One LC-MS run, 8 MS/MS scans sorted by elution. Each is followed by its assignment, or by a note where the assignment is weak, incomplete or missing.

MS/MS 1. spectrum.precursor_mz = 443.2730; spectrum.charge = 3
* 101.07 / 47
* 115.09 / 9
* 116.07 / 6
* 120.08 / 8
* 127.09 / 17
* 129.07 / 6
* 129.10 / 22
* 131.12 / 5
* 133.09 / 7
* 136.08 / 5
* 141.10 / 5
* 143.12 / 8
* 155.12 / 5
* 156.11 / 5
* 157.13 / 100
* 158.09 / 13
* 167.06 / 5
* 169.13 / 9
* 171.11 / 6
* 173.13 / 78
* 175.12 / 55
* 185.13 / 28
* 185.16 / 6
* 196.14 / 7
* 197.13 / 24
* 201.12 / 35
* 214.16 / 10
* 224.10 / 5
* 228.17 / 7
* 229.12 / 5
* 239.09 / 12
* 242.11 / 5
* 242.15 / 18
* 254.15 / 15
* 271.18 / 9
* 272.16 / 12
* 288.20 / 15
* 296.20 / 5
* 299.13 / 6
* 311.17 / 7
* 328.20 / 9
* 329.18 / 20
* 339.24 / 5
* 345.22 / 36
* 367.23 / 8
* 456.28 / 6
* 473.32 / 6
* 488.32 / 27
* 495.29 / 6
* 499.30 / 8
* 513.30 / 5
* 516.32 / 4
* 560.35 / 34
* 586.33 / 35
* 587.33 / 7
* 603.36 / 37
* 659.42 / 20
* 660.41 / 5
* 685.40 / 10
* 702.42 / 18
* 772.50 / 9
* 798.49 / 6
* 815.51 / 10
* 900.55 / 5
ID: ALSLQLVSK[Carbamyl]GIR
Assignment confidence: 0.90
Formula: C58H106N18O17 | Monoisotopic mass: 1326.7983 Da | Intensity explained: 68% | Cleavages seen: 9 of 11
Fragment ions:
157.13 → a2
173.13 → internal LS-CO
175.12 → y1
101.07 → imm(Q)
603.36 → y5
345.22 → y3
201.12 → internal LS
586.33 → y5-NH3
185.13 → b2
329.18 → internal SLQ
242.15 → internal LQ
702.42 → y6
288.20 → y2
254.15 → b3-H2O
158.09 → y1-NH3
272.16 → b3
815.51 → y7
214.16 → internal LQ-CO
685.40 → y6-NH3
271.18 → y2-NH3
328.20 → y3-NH3
143.12 → internal GI-CO
367.23 → b4-H2O
499.30 → y4-NH3
311.17 → internal SLQ-H2O
798.49 → y7-NH3
495.29 → b5-H2O
171.11 → internal GI
513.30 → b5
516.32 → y4

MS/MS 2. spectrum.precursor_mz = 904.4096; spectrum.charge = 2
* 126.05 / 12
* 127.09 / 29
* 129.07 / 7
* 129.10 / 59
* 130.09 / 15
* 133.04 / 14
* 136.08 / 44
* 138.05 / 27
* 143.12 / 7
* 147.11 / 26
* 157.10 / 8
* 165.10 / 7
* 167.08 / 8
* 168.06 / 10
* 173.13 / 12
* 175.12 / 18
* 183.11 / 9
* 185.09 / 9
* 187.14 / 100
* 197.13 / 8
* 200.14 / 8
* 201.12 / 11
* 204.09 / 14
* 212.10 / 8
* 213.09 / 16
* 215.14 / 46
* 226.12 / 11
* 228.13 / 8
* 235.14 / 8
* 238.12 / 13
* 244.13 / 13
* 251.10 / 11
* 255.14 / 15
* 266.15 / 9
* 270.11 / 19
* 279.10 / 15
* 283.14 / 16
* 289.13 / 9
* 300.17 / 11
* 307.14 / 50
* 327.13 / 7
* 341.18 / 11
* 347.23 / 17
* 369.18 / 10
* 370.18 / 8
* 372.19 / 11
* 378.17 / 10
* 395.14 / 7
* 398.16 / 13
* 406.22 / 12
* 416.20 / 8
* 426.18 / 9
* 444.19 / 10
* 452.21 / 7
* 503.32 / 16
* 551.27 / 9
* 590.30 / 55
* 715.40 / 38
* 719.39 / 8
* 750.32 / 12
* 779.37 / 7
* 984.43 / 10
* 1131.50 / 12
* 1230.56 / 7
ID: AGK[Carbamyl]DYVFSFC[Carbamidomethyl]PSVC[Carbamidomethyl]K
Assignment confidence: 0.80
Close rivals: [Carbamyl]-AGKDYVFSFC[Carbamidomethyl]PSVC[Carbamidomethyl]K (confidence 0.05)
The site of the modification is ambiguous.
Fragment ions under the best match:
129.10 → y1-H2O
590.30 → y5
307.14 → y2
136.08 → imm(Y)
147.11 → y1
283.14 → b3-NH3
130.09 → y1-NH3
133.04 → imm(C(cam))
398.16 → b4-NH3
750.32 → y6
406.22 → y3
1131.50 → y9
300.17 → b3
378.17 → internal DYV
444.19 → internal C[Carbamidomethyl]PSV
984.43 → y8
289.13 → y2-H2O
395.14 → internal SFC[Carbamidomethyl]
129.07 → b2
1230.56 → y10

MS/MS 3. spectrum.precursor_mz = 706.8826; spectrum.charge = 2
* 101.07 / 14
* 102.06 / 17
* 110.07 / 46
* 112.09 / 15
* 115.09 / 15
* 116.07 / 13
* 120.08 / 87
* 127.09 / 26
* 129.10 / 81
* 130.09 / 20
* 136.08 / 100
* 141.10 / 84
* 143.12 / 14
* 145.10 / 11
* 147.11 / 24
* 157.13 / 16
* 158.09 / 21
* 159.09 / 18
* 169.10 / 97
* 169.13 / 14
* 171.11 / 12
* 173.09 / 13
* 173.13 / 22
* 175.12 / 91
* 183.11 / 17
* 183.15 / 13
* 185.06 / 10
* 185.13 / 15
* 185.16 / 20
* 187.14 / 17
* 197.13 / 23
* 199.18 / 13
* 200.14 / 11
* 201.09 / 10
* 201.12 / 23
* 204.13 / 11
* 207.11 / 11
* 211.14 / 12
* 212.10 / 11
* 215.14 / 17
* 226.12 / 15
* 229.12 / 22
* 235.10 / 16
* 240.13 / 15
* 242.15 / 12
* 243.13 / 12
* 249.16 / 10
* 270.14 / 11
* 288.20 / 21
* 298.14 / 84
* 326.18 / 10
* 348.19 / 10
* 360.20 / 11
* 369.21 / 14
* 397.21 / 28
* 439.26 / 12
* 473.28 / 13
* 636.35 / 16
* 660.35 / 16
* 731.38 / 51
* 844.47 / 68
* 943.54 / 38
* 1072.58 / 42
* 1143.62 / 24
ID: ATPAEVLAN[Ammonia-loss]AFGLR
Assignment confidence: 0.70
Fragment ions:
175.12 → y1
120.08 → imm(F)
298.14 → internal PAE
844.47 → y8
731.38 → y7
1072.58 → y10
943.54 → y9
397.21 → internal PAEV
1143.62 → y11
288.20 → y2
158.09 → y1-NH3
102.06 → imm(E)
660.35 → y6
112.09 → imm(R-NH3)
173.09 → b2
242.15 → a3
145.10 → a2
270.14 → b3

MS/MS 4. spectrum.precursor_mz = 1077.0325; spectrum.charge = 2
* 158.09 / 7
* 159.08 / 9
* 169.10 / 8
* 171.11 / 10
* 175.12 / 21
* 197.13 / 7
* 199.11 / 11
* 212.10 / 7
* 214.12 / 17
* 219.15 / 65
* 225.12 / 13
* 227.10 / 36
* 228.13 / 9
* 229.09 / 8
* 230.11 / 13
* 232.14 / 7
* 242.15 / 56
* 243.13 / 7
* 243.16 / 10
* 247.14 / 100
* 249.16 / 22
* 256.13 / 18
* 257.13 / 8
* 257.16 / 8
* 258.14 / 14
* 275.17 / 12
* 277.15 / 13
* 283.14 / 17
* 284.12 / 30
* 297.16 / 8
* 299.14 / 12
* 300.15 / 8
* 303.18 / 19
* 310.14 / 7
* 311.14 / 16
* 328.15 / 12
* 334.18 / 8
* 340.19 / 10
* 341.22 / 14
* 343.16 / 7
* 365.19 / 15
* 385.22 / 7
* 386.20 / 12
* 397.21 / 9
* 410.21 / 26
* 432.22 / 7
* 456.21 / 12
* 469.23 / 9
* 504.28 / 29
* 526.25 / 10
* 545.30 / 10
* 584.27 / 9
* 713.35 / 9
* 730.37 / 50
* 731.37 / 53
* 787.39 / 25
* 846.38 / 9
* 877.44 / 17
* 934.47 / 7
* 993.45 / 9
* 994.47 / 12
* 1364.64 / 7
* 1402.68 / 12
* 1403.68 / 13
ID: no confident match

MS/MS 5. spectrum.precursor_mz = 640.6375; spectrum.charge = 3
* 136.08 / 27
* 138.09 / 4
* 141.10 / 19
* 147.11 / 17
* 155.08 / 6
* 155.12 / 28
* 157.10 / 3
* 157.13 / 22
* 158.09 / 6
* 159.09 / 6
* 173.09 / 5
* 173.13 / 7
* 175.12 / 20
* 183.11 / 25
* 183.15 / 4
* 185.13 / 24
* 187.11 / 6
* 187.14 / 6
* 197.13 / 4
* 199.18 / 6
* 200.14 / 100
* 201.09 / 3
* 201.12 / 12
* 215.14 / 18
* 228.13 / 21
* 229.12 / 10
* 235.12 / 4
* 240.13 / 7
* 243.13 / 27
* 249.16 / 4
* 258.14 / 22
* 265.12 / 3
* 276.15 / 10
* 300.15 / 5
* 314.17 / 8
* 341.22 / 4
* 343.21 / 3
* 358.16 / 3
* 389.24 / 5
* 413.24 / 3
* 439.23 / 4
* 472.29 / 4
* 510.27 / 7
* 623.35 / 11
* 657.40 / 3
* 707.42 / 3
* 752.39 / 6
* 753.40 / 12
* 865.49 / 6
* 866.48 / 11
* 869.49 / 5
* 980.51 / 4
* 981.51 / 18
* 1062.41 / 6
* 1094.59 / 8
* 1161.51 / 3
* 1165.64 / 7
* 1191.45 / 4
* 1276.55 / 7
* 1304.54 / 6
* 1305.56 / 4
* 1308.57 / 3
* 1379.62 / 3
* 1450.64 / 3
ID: NILEAAFNTNYEEIEK and a sodium ion in place of a proton (+21.982 Da), position not fixed by the fragments
Assignment confidence: 0.90
Fragment ions:
200.14 → a2
136.08 → imm(Y)
258.14 → y2-H2O
228.13 → b2
147.11 → y1
276.15 → y2
314.17 → internal LEA
389.24 → y3
341.22 → b3
1161.51 → y9
1308.57 → y10
1450.64 → y12
1379.62 → y11

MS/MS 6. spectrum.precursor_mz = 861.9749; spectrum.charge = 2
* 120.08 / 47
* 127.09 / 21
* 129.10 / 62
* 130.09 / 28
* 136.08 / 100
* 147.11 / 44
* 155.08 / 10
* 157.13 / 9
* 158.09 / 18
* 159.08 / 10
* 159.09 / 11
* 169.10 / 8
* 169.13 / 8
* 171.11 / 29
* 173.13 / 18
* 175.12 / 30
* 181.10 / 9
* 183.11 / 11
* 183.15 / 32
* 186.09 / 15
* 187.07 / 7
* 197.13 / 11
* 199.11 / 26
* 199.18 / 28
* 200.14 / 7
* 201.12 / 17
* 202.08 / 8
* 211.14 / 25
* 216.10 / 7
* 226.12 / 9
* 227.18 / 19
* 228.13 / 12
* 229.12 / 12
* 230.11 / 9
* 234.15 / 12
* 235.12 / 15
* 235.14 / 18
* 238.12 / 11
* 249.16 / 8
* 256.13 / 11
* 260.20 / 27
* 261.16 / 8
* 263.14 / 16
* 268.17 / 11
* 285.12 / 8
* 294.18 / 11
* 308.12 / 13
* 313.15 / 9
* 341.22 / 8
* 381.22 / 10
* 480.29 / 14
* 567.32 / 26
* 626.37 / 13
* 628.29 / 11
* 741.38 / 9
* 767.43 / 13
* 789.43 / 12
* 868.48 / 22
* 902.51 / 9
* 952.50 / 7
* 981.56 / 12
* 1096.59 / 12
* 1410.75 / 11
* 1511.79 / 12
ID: LPTGGSLDITSISGYLK via the M+1 peak
Assignment confidence: 0.99
Formula: C77H128N18O26 | Monoisotopic mass: 1720.9247 Da | Intensity explained: 47% | Cleavages seen: 10 of 16
Fragment ions:
136.08 → imm(Y)
129.10 → y1-H2O
147.11 → y1
183.15 → a2
130.09 → y1-NH3
260.20 → y2
567.32 → y5
211.14 → b2
868.48 → y8
480.29 → y4
767.43 → y7
308.12 → internal SGY
1096.59 → y10
1511.79 → y15
981.56 → y9
294.18 → b3-H2O
238.12 → internal PTG-H2O
1410.75 → y14
256.13 → internal PTG
313.15 → internal PTGG
741.38 → b8
202.08 → internal GGS
216.10 → internal TGG

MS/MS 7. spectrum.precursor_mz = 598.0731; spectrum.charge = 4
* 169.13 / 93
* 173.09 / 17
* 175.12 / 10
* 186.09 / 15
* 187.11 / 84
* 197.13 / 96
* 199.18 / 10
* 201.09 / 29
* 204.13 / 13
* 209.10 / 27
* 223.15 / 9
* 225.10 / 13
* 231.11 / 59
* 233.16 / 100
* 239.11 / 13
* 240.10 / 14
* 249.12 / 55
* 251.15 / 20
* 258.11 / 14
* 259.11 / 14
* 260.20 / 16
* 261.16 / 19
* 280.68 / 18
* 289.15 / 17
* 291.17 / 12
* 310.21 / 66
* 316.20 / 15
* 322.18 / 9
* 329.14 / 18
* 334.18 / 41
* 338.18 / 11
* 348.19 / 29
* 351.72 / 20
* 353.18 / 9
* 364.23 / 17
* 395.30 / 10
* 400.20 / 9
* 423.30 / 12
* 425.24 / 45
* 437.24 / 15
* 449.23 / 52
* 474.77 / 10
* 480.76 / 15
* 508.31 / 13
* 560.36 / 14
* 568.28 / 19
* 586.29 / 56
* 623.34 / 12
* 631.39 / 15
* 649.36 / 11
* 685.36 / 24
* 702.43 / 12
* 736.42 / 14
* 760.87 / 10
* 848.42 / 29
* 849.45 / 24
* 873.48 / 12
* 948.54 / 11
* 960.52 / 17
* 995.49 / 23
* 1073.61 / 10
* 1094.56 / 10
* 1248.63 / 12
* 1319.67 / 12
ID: SVFLPVLLHAAM[Oxidation]VFYVHTGSGK
Assignment confidence: 0.90
Close rivals: SVFLPVLLH[Oxidation]AAMVFYVHTGSGK (confidence 0.05)
The site of the modification is ambiguous.
Formula: C113H173N27O28S | Monoisotopic mass: 2388.2664 Da | Intensity explained: 37% | Cleavages seen: 12 of 21
Fragment ions under the best match:
187.11 → b2
310.21 → internal LPV
586.29 → y6
449.23 → y5
334.18 → b3
348.19 → y4
848.42 → y8
685.36 → y7
995.49 → y9
568.28 → y6-H2O
364.23 → internal LLH
631.39 → internal PVLLHA
560.36 → internal PVLLH
204.13 → y2
1319.67 → y13-CH4SO
291.17 → y3
1248.63 → y12-CH4SO
423.30 → internal LPVL
338.18 → internal VHT
1094.56 → y10
760.87 → y14++
400.20 → internal YVH
322.18 → internal LHA

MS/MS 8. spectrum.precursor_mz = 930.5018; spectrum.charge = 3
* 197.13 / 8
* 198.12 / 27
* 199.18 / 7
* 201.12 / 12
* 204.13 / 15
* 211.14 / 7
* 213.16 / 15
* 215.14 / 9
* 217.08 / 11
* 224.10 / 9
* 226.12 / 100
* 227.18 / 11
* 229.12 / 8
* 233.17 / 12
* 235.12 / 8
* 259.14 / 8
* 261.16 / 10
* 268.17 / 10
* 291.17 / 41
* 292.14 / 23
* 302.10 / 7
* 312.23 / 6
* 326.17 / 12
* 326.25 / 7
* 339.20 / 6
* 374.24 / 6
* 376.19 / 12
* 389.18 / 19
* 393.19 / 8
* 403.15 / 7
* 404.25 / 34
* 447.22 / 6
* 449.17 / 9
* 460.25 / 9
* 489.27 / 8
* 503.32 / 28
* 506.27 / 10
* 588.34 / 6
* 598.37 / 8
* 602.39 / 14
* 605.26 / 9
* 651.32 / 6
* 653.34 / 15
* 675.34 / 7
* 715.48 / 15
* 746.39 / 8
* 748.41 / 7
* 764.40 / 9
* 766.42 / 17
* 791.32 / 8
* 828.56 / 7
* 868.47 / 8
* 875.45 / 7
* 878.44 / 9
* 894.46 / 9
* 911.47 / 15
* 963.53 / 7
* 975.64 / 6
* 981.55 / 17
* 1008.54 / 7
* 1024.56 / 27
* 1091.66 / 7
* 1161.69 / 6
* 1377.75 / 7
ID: SK[Succinyl]PHTLFLPQYTDADFILVVLSGK
Assignment confidence: 0.45
Close rivals: SK[Succinyl]PHTIFLPQYTDADFILVVLSGK (confidence 0.45)
Mass alone cannot separate the I and L versions.
Fragment ions under the best match:
291.17 → y3
404.25 → y4
503.32 → y5
1024.56 → b8
389.18 → internal PQY
911.47 → b7
204.13 → y2
715.48 → y7
602.39 → y6
376.19 → internal DFI
605.26 → internal PQYTD
764.40 → b6
449.17 → internal DADF
489.27 → internal DFIL
746.39 → b6-H2O
1377.75 → y13
828.56 → y8
326.25 → internal ILV
403.15 → internal TDAD
302.10 → internal DAD
339.20 → internal LPQ
447.22 → b7-H2O++
374.24 → internal LFL
651.32 → b5
975.64 → y9
312.23 → internal LVV
1161.69 → y11

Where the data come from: Proteins were cut into peptides with trypsin. The technique used to fragment the peptides was HCD.